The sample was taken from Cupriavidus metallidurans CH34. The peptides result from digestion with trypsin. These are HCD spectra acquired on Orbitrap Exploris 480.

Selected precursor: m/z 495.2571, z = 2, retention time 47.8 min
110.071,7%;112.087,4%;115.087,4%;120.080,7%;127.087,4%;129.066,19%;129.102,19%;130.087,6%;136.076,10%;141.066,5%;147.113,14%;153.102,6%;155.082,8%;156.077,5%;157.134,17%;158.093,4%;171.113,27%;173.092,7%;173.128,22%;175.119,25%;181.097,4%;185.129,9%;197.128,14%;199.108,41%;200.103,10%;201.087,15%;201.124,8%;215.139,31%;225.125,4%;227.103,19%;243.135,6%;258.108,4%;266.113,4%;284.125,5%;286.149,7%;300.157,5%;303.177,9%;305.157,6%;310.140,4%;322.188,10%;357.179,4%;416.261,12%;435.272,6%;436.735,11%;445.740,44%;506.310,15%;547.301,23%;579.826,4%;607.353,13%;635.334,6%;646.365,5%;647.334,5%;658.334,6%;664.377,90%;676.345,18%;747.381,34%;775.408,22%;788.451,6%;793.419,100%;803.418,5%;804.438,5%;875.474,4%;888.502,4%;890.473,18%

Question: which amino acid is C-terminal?
R = arginine.

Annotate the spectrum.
[(175.119, "y(1) +R"), (303.177, "y(2) +Q"), (416.261, "y(3) +I"), (547.301, "y(4) +M"), (676.345, "y(5) +E"), (747.381, "y(6) +A"), (243.135, "b(2) +EL"), (158.093, "y(1)-NH3"), (286.149, "y(2)-NH3"), (658.334, "y(5)-H2O"), (225.125, "b(2)-H2O"), (215.139, "a(2)"), (112.087, "imm(R-NH3)")]

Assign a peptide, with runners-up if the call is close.
ELAEMIQR - confident

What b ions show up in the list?
b2.